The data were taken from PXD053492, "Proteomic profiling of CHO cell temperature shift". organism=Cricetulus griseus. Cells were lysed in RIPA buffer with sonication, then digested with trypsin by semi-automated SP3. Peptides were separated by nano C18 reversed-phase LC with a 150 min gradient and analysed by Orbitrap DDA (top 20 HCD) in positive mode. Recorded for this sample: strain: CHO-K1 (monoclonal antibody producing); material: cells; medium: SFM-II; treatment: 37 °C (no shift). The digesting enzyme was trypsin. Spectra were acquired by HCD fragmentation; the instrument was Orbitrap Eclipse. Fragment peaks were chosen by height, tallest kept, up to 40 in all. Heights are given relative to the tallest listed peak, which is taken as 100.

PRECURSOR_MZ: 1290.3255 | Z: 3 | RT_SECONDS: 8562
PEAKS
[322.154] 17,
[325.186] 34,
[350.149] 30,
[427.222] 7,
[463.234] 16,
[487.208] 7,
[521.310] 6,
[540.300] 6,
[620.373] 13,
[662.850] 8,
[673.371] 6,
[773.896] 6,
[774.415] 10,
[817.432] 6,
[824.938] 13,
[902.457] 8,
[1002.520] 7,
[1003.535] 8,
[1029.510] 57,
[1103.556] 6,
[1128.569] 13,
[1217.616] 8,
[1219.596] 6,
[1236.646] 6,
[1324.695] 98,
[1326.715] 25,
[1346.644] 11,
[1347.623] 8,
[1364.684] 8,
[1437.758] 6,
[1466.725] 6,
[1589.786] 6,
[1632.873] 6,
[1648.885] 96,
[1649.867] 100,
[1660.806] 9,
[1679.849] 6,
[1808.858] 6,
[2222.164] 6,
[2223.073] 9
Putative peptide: WYIPLTDLSFQTVDELEAVPNIPVVPDEELDALK (confidence 0.90)
Molecular formula: C179H274N38O57 | Calculated mass: 3867.9710 Da | Bond coverage: 15 of 33 | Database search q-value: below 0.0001 | Observed mass: 3867.955 Da | Stretches of unproven order: W1-Y2, P4-L5, D7-L8, S9-F10, T12-D14, L16-V19, P20-N21, P23-V24, P26-D27, E28-K34
Fragment ions: a2 322.154, int PNI 325.186, b2 350.149, b3 463.234, int PNIPV 521.310, int PLTDL 540.300, int PNIPVV 620.373, y12++ 662.850, b5 673.371, b6 774.415, y7 817.432, y15++ 824.938, b8 1002.520, y9 1029.510, y10 1128.569, b10 1236.646, y12 1324.695, b11 1364.684, y13 1437.758, y29-H2O++ 1589.786, y15 1648.885, b14 1679.849, b15 1808.858